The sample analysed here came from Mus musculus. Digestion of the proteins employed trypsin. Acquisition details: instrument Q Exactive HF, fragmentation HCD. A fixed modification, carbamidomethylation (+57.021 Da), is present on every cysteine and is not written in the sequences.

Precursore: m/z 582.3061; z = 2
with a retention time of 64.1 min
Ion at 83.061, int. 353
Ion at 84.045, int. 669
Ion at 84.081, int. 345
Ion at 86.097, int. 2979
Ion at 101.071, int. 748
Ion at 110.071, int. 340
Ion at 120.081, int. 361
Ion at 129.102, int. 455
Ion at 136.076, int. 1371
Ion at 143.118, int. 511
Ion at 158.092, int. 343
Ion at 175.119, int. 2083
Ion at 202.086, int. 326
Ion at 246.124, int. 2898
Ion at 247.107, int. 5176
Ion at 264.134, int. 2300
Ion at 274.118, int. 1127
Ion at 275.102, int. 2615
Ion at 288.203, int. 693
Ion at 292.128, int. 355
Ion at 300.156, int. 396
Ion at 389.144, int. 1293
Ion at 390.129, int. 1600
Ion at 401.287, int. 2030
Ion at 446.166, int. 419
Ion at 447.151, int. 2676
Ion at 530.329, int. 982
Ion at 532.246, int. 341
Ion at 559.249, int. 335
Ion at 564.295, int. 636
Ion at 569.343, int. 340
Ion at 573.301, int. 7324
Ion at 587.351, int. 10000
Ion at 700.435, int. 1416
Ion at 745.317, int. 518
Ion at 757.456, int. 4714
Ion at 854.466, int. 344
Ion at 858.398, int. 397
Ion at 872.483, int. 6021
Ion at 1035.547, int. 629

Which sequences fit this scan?
  QYDGLGELLR	99%

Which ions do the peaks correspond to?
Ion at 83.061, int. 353 n/a
Ion at 84.045, int. 669 imm. E-H2O
Ion at 84.081, int. 345 n/a
Ion at 86.097, int. 2979 imm. L/I
Ion at 101.071, int. 748 a1
Ion at 110.071, int. 340 n/a
Ion at 120.081, int. 361 n/a
Ion at 129.102, int. 455 n/a
Ion at 136.076, int. 1371 imm. Y
Ion at 143.118, int. 511 n/a
Ion at 158.092, int. 343 y1-NH3
Ion at 175.119, int. 2083 y1
Ion at 202.086, int. 326 n/a
Ion at 246.124, int. 2898 n/a
Ion at 247.107, int. 5176 n/a
Ion at 264.134, int. 2300 a2
Ion at 274.118, int. 1127 b2-H2O
Ion at 275.102, int. 2615 b2-NH3
Ion at 288.203, int. 693 y2
Ion at 292.128, int. 355 b2
Ion at 300.156, int. 396 int(LGE)
Ion at 389.144, int. 1293 b3-H2O
Ion at 390.129, int. 1600 b3-NH3
Ion at 401.287, int. 2030 y3
Ion at 446.166, int. 419 b4-H2O
Ion at 447.151, int. 2676 b4-NH3
Ion at 530.329, int. 982 y4
Ion at 532.246, int. 341 n/a
Ion at 559.249, int. 335 b5-H2O
Ion at 564.295, int. 636 n/a
Ion at 569.343, int. 340 y5-H2O
Ion at 573.301, int. 7324 p-H2O++
Ion at 587.351, int. 10000 y5
Ion at 700.435, int. 1416 y6
Ion at 745.317, int. 518 b7-H2O
Ion at 757.456, int. 4714 y7
Ion at 854.466, int. 344 y8-H2O
Ion at 858.398, int. 397 b8-H2O
Ion at 872.483, int. 6021 y8
Ion at 1035.547, int. 629 y9

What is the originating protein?
Ryanodine receptor 1 (Ryr1, E9PZQ0), residues 2128 to 2137.

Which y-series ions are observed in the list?
y1, y2, y3, y4, y5, y6, y7, y8 and y9.